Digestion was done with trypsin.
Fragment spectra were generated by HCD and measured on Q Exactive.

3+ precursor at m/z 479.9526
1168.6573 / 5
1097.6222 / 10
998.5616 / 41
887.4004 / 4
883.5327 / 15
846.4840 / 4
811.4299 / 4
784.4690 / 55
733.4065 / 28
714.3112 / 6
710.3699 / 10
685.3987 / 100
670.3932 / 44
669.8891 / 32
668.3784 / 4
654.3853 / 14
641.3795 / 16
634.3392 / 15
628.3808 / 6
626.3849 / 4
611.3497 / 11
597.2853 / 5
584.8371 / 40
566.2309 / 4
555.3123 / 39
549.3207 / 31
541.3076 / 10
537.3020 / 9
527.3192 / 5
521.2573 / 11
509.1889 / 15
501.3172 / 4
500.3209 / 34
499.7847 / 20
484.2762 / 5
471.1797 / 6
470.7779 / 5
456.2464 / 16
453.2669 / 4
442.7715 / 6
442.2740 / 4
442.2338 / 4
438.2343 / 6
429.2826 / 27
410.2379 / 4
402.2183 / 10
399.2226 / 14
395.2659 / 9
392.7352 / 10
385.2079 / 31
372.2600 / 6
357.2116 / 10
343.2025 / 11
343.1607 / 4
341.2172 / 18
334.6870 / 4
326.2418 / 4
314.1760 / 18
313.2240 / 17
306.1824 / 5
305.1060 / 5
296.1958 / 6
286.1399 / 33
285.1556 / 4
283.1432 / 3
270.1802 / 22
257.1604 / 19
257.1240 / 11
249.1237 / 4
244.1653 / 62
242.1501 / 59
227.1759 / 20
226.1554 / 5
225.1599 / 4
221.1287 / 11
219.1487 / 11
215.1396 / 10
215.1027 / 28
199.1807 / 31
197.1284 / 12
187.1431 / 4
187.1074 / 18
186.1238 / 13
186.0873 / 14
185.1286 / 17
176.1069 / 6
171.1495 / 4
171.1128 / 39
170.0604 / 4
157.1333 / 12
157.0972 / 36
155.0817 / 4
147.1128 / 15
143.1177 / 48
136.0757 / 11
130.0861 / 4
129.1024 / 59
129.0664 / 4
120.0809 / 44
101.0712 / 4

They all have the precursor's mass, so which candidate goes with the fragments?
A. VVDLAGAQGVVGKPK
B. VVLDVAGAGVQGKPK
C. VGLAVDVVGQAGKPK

Which one? C, VGLAVDVVGQAGKPK. b and y ions that find a matching peak: 11 for A, 8 for B and 25 for C.

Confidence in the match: 0.99
Interpreted peaks:
ion	m/z
imm. Q	101.0712
int(AG)	129.0664
a2	129.1024
y1-17	130.0861
int(GL-28)	143.1177
y1	147.1128
b2	157.0972
int(LA-28)	157.1333
int(GL)	171.1128
int(LA)	185.1286
int(GQ)	186.0873
int(GK)	186.1238
int(VD-28)	187.1074
int(VD)	215.1027
y2-18	226.1554
y5-17(2+)	242.1501
y2	244.1653
int(GQA)	257.1240
int(AGK)	257.1604
b3	270.1802
int(VGQ)	285.1556
int(AVD)	286.1399
y6-17(2+)	306.1824
a4	313.2240
y7-17(2+)	334.6870
b4	341.2172
y7(2+)	343.2025
y3	372.2600
int(AVDV)	385.2079
y8(2+)	392.7352
int(LAVD)	399.2226
y4	429.2826
y9(2+)	442.2740
y10(2+)	499.7847
y5	500.3209
a6	527.3192
b6-18	537.3020
y11(2+)	549.3207
b6	555.3123
y12(2+)	584.8371
y6-17	611.3497
a7	626.3849
y6	628.3808
y13(2+)	641.3795
b7	654.3853
y7-17	668.3784
y14(2+)	669.8891
y14(2+) iso1	670.3932
y7	685.3987
y8	784.4690
y9	883.5327
y10	998.5616
y11	1097.6222
y12	1168.6573